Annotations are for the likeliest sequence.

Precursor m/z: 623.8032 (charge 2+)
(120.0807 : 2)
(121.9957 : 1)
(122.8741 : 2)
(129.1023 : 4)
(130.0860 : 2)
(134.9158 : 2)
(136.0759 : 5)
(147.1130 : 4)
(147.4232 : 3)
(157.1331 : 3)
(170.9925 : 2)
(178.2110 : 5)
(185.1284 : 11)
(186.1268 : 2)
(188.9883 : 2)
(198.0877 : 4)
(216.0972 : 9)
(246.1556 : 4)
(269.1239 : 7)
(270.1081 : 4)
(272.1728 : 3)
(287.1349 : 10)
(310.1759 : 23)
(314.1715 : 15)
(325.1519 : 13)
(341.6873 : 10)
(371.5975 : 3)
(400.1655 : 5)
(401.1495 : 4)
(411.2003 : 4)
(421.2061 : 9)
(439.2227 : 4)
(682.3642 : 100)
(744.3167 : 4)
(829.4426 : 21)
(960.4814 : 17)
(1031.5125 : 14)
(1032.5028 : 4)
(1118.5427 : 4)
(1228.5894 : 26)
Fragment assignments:
272.1728 y2 +PR
682.3642 y6
341.6873 y6^2
829.4426 y7 +F
960.4814 y8 +M
1031.5125 y9 +A
1118.5427 y10 +S
216.0972 b2 +QS
287.1349 b3 +A
198.0877 b2-H2O
269.1239 b3-H2O
270.1081 b3-NH3
400.1655 b4-H2O
401.1495 b4-NH3
411.2003 int. PGQQ
120.0807 imm F
Assignment: QSAMFPGQQPR
How sure: 99%
Modifications: none | Formula: C53H83N17O16S | Theoretical neutral mass: 1245.5924 Da | Order taken from the database: P6-Q9, P10-R11

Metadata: Species listed for the study: Spodoptera frugiperda and Trichoplusia ni. Sample details: strain: High Five; material: cells; extract: tryptic peptides, high pH reversed-phase prefractionated; method: MaxQuant Andromeda peak list, HCD FTMS. Cleavage enzyme: trypsin. Charge deconvolution was applied to those fragments whose charge was readable.